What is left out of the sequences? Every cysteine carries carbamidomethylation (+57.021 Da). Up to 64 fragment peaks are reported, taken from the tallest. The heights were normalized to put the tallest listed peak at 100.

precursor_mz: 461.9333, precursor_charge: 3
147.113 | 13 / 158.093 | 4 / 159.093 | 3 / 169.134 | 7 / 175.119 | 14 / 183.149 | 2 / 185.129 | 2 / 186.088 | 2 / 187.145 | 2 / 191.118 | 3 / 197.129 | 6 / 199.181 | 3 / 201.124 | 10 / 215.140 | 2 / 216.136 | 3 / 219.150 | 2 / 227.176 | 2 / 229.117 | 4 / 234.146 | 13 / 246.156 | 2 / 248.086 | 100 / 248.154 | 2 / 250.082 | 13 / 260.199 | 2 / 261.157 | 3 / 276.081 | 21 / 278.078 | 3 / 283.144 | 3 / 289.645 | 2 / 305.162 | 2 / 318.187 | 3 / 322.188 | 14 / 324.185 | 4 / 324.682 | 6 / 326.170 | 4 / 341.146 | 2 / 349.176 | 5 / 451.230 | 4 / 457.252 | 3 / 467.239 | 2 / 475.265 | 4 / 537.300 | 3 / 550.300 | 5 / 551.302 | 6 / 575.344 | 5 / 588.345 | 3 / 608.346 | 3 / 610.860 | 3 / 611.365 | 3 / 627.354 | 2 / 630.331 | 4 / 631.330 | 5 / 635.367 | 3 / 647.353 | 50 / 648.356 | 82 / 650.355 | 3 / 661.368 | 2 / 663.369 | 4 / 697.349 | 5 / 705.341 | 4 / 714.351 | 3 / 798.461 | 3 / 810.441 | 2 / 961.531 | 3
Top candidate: YFRPVLANYIK (prob. 90%)
Formula: C68H102N16O15 | Monoisotopic mass: 1382.7711 Da | Explained intensity: 8% | Cleavages seen: 8 of 10 | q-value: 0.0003 | Neutral mass: 1382.778 Da | Residues whose order the peaks leave open: F2-R3, P4-V5
Peak annotations: 147.113 (y1), 663.369 (b5), 537.300 (y4), 635.367 (a5), 611.365 (y10^2+i), 610.860 (y10^2), 608.346 (y5), 961.531 (b8), 283.144 (a2), 260.199 (y2), 467.239 (b3)

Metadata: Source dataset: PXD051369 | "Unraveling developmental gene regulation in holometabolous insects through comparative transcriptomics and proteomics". Biological source: Bombyx mori. Conditions of this sample: material: whole animal; time: pupa, day 3 post-pupation; stage: pupa. Proteins were digested with trypsin. The fragmentation method was HCD, and the measurements were made on Orbitrap Exploris 480.